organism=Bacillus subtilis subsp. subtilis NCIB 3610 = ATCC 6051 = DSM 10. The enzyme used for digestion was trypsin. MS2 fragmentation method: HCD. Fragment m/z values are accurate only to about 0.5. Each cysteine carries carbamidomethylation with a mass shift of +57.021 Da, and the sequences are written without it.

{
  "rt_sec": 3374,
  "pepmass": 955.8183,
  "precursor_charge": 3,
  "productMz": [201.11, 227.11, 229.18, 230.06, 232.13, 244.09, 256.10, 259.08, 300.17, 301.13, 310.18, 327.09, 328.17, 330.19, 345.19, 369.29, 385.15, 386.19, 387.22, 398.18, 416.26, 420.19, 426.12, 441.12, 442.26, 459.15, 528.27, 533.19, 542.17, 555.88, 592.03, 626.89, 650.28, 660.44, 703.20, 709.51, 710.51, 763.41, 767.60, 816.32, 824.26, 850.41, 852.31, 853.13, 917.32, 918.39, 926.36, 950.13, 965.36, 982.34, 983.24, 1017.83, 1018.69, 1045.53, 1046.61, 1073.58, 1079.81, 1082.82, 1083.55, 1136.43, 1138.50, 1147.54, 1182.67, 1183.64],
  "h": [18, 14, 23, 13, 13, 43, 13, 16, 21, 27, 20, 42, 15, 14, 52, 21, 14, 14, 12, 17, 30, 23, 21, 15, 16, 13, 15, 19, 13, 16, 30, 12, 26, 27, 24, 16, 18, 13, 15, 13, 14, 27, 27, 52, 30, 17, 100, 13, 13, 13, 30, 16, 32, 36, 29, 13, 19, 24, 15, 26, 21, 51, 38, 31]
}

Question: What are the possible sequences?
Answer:
1. WGTVEEEALFGIDVHHQTLGIIGMGR (99%)

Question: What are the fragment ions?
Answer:
232.13	y2+
420.19	y4+
533.19	y5+
1045.53	y10+
1182.67	y11+
592.03	y11++
660.44	y12++
767.60	y14++
824.26	y15++
852.31	y16++
926.36	y17++
1082.82	y20++
1147.54	y21++
244.09	b2+
327.09	b3-H2O+
345.19	b3+ or y3-H2O+
416.26	a4+ or b7++
816.32	y8+ or b22+++
950.13	p-H2O+++
1046.61	y10+ M+1
1183.64	y11+ M+1

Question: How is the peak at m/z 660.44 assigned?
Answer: The signal at m/z 660.44 corresponds to y12++, namely the last 12 residues (HHQTLGIIGMGR), charge 2+.

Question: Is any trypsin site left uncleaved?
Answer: Missed cleavages: none.

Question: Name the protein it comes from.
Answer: Probable 2-ketogluconate reductase (yvcT, O32264), residues 133 to 158.

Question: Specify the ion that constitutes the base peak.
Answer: That's y17++ at m/z 926.36, in other words the last 17 residues (FGIDVHHQTLGIIGMGR), charge 2+.